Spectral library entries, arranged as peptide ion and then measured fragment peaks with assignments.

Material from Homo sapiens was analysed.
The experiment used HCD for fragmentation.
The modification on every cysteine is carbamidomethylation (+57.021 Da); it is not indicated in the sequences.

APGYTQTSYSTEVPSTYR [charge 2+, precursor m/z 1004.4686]
110.823	28
136.076	43 <imm(Y)>
141.102	54 <a2>
191.604	40
193.617	34
226.118	91 <b3>
245.431	39
294.952	47
318.146	94 <int(PGY)>
361.187	237 <a4>
389.181	89 <b4>
401.176	69
419.193	85 <int(PGYT)>
471.910	53
472.219	57 <b5-H2O>
507.259	60
623.314	999 <y5>
664.817	54
722.386	183 <y6>
776.158	66
851.420	93 <y7>
951.448	71
952.475	213 <y8>
968.939	64 <y17 2+>
986.949	71
995.459	295 <precursor-H2O 2+>
1039.507	441 <y9>
1202.576	371 <y10>
1289.602	487 <y11>
1385.628	84 <b13>
1390.666	399 <y12>
1391.651	82
1619.760	233 <y14>
1839.816	81 <y16>
Certainty: 0.99

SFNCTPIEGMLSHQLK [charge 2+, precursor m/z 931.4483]
171.076	49
175.118	97
183.149	137 <int(PI-CO)>
184.072	60
207.112	589 <a2>
211.143	85 <int(PI)>
225.098	130 <int(SH)>
235.106	235 <b2>
249.097	63
262.117	83 <int(FN)>
263.138	57
266.125	122 <int(HQ)>
267.105	81
275.080	200 <int(NC)>
285.119	79
331.139	69 <b3-H2O>
340.185	89 <int(PIE)>
349.149	161 <b3>
353.154	113 <int(SHQ)>
366.178	104
370.245	67 <y3-H2O>
371.230	68 <y3-NH3>
379.209	50 <int(HQL)>
388.254	72 <y3>
397.152	46
397.208	62 <int(PIEG)>
418.169	82
452.251	48
466.239	78 <int(LSHQ)>
484.184	64
501.209	84
502.200	71
519.219	93
525.315	211 <y4>
528.250	57 <int(PIEGM)>
612.347	239 <y5>
626.840	69 <y11 2+>
654.300	86
683.326	52
710.359	55
725.435	144 <y6>
814.401	47 <y14 2+>
829.388	48
837.431	64
865.420	74
882.450	77
896.450	62 <y8-NH3>
913.490	358 <y8>
929.456	75
933.486	110
993.482	202
1024.528	67 <y9-H2O>
1042.529	218 <y9>
1094.526	45
1106.566	143
1155.611	74 <y10>
1184.550	67
1234.663	74 <y11-H2O>
1235.672	88 <y11-H2O isotope>
1252.671	999 <y11>
1298.677	50
1353.713	133 <y12>
1354.726	134 <y12 isotope>
1513.762	56 <y13>
Certainty: 0.99

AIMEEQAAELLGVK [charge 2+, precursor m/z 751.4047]
118.389	50
127.121	52
129.103	83 <y1-H2O>
130.087	81 <y1-NH3>
147.114	107 <y1>
149.129	48
151.137	57
157.134	969 <a2>
185.129	956 <b2>
233.097	180 <int(ME-CO)>
261.091	582 <int(ME)>
266.472	76
271.149	145
276.700	87
277.629	78
303.204	480 <y3>
311.136	85
316.171	318 <b3>
369.142	152
390.135	363 <int(MEE)>
416.289	178 <y4>
445.212	179 <b4>
529.374	299 <y5>
590.385	90
658.413	172 <y6>
729.451	732 <y7>
800.495	999 <y8>
911.529	150 <y9-NH3>
928.555	517 <y9>
1039.592	107 <y10-H2O>
1057.596	695 <y10>
1186.625	714 <y11>
1302.559	121
1317.692	597 <y12>
Certainty: 0.99